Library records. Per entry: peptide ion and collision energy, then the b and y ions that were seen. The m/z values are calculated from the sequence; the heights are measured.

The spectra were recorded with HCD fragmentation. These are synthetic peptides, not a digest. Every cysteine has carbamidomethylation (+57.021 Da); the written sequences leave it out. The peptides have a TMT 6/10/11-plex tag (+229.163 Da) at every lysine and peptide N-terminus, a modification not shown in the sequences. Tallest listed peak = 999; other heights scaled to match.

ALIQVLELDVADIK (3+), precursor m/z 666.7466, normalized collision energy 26
BEGIN PEAKS
376.276 -> I=734 [y1]
387.750 -> I=20 [y5++]
414.291 -> I=20 [b2]
489.360 -> I=387 [y2]
501.805 -> I=20 [y7++]
527.375 -> I=82 [b3]
604.387 -> I=765 [y3]
655.434 -> I=265 [b4]
675.424 -> I=999 [y4]
754.502 -> I=581 [b5]
774.492 -> I=214 [y5]
867.586 -> I=357 [b6]
889.519 -> I=296 [y6]
996.629 -> I=336 [b7]
1002.603 -> I=92 [y7]
1109.713 -> I=61 [b8]
1131.646 -> I=61 [y8]
1224.740 -> I=184 [b9]
1244.730 -> I=10 [y9]
1509.873 -> I=20 [b12]
END PEAKS

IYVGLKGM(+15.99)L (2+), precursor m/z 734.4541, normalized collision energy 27
BEGIN PEAKS
343.254 -> I=999 [b1]
506.318 -> I=400 [b2]
566.878 -> I=559 [b6++]
595.389 -> I=170 [b7++]
605.386 -> I=450 [b3]
662.407 -> I=90 [b4]
668.907 -> I=360 [b8++]
693.417 -> I=160 [y4]
775.492 -> I=110 [b5]
806.501 -> I=30 [y5]
863.522 -> I=260 [y6]
962.591 -> I=110 [y7]
1125.654 -> I=250 [y8]
END PEAKS

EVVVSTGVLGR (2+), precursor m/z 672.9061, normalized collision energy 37
BEGIN PEAKS
175.119 -> I=490 [y1]
232.140 -> I=100 [y2]
345.224 -> I=90 [y3]
359.213 -> I=899 [b1]
444.293 -> I=40 [y4]
458.281 -> I=729 [b2]
501.314 -> I=150 [y5]
557.350 -> I=999 [b3]
602.362 -> I=180 [y6]
656.418 -> I=629 [b4]
689.394 -> I=480 [y7]
743.450 -> I=360 [b5]
788.462 -> I=509 [y8]
844.498 -> I=170 [b6]
887.531 -> I=629 [y9]
901.519 -> I=799 [b7]
986.599 -> I=779 [y10]
1000.588 -> I=410 [b8]
1113.672 -> I=110 [b9]
1170.693 -> I=190 [b10]
END PEAKS

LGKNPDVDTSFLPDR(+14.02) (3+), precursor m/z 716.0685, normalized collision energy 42
BEGIN PEAKS
189.135 -> I=999 [y1]
304.162 -> I=50 [y2]
343.254 -> I=240 [b1]
379.270 -> I=90 [b3++]
400.276 -> I=90 [b2]
401.214 -> I=200 [y3]
436.292 -> I=310 [b4++]
484.818 -> I=70 [b5++]
514.298 -> I=90 [y4]
542.332 -> I=819 [b6++]
591.866 -> I=100 [b7++]
649.379 -> I=430 [b8++]
661.367 -> I=80 [y5]
699.903 -> I=150 [b9++]
743.419 -> I=210 [b10++]
748.399 -> I=100 [y6]
816.953 -> I=40 [b11++]
849.446 -> I=460 [y7]
871.577 -> I=60 [b4]
902.476 -> I=60 [y14++]
964.473 -> I=130 [y8]
1063.542 -> I=180 [y9]
1275.622 -> I=220 [y11]
END PEAKS